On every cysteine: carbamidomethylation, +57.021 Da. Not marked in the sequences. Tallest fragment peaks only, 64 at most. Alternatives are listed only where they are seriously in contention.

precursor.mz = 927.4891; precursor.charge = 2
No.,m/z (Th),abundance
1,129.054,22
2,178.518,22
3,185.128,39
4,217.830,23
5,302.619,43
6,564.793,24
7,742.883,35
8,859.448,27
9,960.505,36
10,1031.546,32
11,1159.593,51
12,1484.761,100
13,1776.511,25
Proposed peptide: LAGQPEVQATASGQEVIR
Confidence in the match: high
PTMs: none; Molecular formula: C78H132N24O28; Calculated mass: 1852.9643 Da; Precursor error: -0.3 ppm; Cleavages seen: 5 of 17; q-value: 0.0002; Source protein: Nucleic acid-binding protein (ASPBRDRAFT_46734, A0A1L9UA83); Position in protein: 41-58; Precursor neutral mass: 1852.964 Da
Identified fragments: 185.128 = b2; 742.883 = y14^2; 960.505 = y9; 1031.546 = y10; 1159.593 = y11; 1484.761 = y14

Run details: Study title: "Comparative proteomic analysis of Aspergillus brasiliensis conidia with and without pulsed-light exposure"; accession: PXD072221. The biological material was derived from Aspergillus brasiliensis CBS 101740. The protease used was trypsin. Spectrometer: Q Exactive HF.